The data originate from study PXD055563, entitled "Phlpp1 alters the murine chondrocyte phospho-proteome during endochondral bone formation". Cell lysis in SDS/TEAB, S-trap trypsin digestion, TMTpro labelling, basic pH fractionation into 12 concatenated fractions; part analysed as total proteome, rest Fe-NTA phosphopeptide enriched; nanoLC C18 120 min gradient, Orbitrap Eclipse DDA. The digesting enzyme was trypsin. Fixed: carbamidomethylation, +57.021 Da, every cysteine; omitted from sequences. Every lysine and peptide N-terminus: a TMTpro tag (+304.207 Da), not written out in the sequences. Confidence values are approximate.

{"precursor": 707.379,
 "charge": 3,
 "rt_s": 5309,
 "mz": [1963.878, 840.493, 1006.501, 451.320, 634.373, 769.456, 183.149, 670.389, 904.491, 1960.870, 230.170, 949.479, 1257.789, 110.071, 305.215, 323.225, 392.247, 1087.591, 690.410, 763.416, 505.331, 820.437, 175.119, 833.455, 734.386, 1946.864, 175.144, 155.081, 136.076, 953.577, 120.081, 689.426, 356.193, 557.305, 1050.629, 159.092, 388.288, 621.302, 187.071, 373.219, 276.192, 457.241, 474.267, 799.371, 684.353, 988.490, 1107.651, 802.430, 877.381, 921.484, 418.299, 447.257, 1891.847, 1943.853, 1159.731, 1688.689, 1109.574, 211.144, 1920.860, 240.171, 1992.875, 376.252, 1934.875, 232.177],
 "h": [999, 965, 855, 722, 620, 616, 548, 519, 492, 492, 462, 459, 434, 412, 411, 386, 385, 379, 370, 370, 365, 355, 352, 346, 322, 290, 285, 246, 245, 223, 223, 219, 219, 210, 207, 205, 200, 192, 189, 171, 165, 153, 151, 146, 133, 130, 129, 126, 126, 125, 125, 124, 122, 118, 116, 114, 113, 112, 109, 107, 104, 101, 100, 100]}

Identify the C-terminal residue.
R = arginine.

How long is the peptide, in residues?
It contains 17 residues.

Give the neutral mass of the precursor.
2119.115 Da, i.e. (m/z − 1.00728) × 3.

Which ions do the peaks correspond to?
m/z 175.12: y(1) +R
m/z 373.22: y(3) +PT
m/z 474.27: y(4) +T
m/z 621.30: y(5) +M[Oxidation]
m/z 734.39: y(6) +I
m/z 833.46: y(7) +V
m/z 904.49: y(8) +A
m/z 392.25: b(1) +S
m/z 505.33: b(2) +L
m/z 634.37: b(3) +E
m/z 763.42: b(4) +E
m/z 820.44: b(5) +G
m/z 949.48: b(6) +E
m/z 1006.50: b(7) +G
m/z 356.19: y(3)-17
m/z 457.24: y(4)-17
m/z 557.31: y(5)-64
m/z 670.39: y(6)-64
m/z 769.46: y(7)-64
m/z 840.49: y(8)-64
m/z 953.58: y(9)-64
m/z 1050.63: y(10)-64
m/z 1107.65: y(11)-64
m/z 802.43: b(5)-18
m/z 988.49: b(7)-18
m/z 921.48: a(6)
m/z 305.22: tag ion

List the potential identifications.
SLEEGEGPIAVIM[Oxidation]TPTR, 0.99

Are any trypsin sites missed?
Count: 0.